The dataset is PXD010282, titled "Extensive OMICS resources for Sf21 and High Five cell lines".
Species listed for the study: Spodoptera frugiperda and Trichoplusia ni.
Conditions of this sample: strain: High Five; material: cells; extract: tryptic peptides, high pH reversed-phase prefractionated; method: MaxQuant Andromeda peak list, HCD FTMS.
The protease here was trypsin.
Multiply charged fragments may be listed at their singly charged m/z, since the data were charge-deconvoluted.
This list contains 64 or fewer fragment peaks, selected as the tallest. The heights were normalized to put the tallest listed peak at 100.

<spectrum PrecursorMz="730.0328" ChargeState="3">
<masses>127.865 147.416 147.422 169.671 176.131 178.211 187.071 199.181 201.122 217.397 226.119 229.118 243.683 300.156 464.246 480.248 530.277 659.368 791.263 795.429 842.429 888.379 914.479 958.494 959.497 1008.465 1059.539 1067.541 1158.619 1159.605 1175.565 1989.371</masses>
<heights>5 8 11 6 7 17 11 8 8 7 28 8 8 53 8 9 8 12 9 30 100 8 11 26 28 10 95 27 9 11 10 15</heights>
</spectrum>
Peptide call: VELGM[Oxidation]GYLELPQPDDSPLAK
P(correct): 60%
Competing matches: something else (40%)
Precursor neutral mass: 2187.077 Da
Peak assignments: 842.43: y8, 1067.54: y10 +PQ, 229.12: b2 +VE, 1008.47: b9, 201.12: a2, 300.16: int. ELG